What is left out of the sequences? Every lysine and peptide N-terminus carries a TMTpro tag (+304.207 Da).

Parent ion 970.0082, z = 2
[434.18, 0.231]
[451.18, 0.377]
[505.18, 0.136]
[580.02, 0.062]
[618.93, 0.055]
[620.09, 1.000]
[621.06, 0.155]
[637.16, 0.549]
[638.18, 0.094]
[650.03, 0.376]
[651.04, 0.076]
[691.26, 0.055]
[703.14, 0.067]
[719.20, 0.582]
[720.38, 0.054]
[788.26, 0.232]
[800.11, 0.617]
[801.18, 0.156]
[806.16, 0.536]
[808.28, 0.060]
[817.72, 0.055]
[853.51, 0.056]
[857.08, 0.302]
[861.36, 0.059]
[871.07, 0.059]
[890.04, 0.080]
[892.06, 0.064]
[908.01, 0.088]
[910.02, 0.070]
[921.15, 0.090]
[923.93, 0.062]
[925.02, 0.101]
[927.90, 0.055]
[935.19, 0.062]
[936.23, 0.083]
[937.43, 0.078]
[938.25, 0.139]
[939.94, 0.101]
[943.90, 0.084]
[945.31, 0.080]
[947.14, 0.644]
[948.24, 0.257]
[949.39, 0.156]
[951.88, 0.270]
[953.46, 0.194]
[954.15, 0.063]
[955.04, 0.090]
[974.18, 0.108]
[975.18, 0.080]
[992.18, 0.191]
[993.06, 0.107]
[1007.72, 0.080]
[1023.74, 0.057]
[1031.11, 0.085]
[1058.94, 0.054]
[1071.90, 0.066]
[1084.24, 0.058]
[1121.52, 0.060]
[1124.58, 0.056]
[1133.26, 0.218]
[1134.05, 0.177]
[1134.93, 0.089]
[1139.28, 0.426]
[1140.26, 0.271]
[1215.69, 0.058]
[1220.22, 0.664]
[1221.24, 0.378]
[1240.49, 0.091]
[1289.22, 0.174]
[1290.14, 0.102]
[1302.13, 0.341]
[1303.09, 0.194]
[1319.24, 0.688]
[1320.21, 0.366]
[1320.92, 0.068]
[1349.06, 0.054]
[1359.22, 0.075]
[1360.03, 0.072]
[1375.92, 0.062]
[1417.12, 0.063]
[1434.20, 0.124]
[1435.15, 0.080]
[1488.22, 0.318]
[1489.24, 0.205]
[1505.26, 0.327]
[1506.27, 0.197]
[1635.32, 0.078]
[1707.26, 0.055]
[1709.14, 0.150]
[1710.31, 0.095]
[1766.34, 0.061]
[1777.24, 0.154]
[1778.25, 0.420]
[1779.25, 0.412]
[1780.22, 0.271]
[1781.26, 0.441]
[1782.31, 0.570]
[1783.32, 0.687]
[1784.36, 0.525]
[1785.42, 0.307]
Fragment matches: 434.18 [b1] | 451.18 [y1] | 505.18 [b2] | 580.02 [y2] | 620.09 [b3] | 621.06 [b3+i] | 637.16 [y3] | 638.18 [y3+i] | 691.26 [a4] | 719.20 [b4] | 720.38 [b4+i] | 788.26 [b5-H2O] | 800.11 [y4] | 801.18 [y4+i] | 806.16 [b5] | 947.14 [y5] | 948.24 [y5+i] | 974.18 [b6-H2O] | 975.18 [b6-H2O+i] | 992.18 [b6] | 993.06 [b6+i] | 1133.26 [y6] | 1139.28 [b7] | 1140.26 [b7+i] | 1220.22 [y7] | 1221.24 [y7+i] | 1319.24 [y8] | 1320.21 [y8+i] | 1359.22 [b9] | 1360.03 [b9+i] | 1488.22 [b10] | 1489.24 [b10+i]
Best candidate: EADVSWFYGEK
Probability: 99%
Formula: C78[13C]14H133N15[15N]4O26; Precursor error: -0.1 ppm; Bond coverage: 10 of 10; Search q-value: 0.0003; Observed mass: 1938.002 Da

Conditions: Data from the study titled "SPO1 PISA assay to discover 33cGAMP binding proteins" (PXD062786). Organism: Bacillus phage SPO1. Experimental condition: material: phage-infected cell lysate; extract: soluble protein after heat treatment (PISA); multiplexed conditions: buffer control, 3′3′-cGAMP 200 µM, 3′3′-cGG 200 µM; heat gradient 48–58 °C. Digestion was done with trypsin. Spectra were acquired by CID fragmentation; the instrument was Orbitrap Eclipse. Expect fragment mass errors of up to 0.5 m/z.